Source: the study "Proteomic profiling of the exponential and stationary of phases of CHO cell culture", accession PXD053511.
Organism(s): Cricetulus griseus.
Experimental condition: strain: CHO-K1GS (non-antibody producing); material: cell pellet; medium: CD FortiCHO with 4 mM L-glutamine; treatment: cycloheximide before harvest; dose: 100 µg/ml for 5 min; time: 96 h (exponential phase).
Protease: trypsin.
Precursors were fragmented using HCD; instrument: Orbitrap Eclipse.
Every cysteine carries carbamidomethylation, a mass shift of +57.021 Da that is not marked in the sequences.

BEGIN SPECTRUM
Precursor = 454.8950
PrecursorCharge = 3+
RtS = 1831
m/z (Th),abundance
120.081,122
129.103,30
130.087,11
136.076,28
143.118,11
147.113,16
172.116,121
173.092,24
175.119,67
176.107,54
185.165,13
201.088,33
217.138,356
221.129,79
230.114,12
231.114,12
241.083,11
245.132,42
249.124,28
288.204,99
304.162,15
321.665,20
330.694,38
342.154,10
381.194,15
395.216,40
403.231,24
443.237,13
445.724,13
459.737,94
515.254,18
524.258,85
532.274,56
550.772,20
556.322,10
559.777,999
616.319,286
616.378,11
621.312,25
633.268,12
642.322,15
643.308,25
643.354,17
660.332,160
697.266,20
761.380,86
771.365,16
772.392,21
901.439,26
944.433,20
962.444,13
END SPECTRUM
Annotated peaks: 559.78 = y9^2, 217.14 = a2, 616.32 = y10^2, 459.74 = y7^2, 524.26 = y8^2, 175.12 = y1, 245.13 = b2, 395.22 = y6^2, 330.69 = y5^2, 201.09 = internal AE, 901.44 = y7-NH3, 173.09 = internal AE-CO, 772.39 = y6-NH3, 550.77 = y9-H2O^2, 515.25 = y8-H2O^2, 643.35 = y5-NH3, 304.16 = y2, 443.24 = y3-NH3, 556.32 = y4-NH3
Candidates, best first:
1. MIAEEESLRER, very strong
Modifications: none
Elemental formula: C55H95N17O21S
Error: +1.7 ppm
Explained intensity: 65%
Cleavages seen: 8 of 10
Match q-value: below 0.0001
From protein: Protein regulator of cytokinesis 1 isoform X1 (Prc1, A0A9J7FMG0)
Location: 54-64
Species: Cricetulus griseus
Order taken from the database: S7-R9